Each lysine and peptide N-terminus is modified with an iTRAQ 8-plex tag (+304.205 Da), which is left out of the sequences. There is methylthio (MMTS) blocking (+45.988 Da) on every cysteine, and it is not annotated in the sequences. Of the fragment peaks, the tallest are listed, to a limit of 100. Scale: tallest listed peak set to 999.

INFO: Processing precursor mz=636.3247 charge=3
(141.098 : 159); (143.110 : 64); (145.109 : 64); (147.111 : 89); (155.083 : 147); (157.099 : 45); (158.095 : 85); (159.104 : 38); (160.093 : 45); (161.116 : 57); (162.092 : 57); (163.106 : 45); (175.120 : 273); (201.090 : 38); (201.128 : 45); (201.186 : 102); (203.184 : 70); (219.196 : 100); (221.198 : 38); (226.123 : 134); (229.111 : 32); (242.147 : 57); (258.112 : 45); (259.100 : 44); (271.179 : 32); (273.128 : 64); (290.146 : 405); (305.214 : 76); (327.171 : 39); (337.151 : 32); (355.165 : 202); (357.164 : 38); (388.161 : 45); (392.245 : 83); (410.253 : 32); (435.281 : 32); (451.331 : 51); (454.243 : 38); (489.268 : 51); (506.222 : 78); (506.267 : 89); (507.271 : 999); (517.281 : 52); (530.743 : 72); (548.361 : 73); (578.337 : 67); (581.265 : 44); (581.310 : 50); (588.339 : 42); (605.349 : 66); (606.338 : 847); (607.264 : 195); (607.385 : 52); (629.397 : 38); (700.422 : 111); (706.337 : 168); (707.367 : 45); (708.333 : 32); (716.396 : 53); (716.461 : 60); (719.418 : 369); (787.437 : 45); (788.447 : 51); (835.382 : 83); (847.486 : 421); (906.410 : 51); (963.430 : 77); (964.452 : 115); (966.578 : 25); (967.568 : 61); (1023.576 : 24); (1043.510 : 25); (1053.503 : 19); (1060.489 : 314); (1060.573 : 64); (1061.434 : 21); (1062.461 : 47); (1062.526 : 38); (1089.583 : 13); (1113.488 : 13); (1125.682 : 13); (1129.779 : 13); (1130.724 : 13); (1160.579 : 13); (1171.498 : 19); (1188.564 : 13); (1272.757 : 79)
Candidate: SDVLQPGAEVTTDDR
Posterior probability: 0.99
Modifications: only the fixed ones | Calculated mass: 1905.9587 Da | Intensity explained: 60% | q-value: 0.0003 | Protein's organism: Homo sapiens | Order taken from the database: T12-D13
Annotation: y1 +R = 175.120 | y2 +D = 290.146 | y4 +TD = 506.222 | y5 +T = 607.264 | y6 +V = 706.337 | y7 +E = 835.382 | y8 +A = 906.410 | y9 +G = 963.430 | y10 +P = 1060.489 | y10++ = 530.743 | y11 +Q = 1188.564 | b1 +S = 392.245 | b2 +D = 507.271 | b3 +V = 606.338 | b4 +L = 719.418 | b5 +Q = 847.486 | y1-NH3 = 158.095 | b2-H2O = 489.268 | b3-H2O = 588.339 | a3 = 578.337 | PG internal = 155.083 | LQ internal = 242.147 | tag ion = 305.214

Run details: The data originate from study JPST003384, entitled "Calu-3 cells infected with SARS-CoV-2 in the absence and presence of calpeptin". The sample analysed here came from Homo sapiens. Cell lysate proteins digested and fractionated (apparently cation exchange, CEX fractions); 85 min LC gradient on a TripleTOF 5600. Sample details: strain: Calu-3; material: cells. Digestion: trypsin. MS/MS acquired on TripleTOF 5600.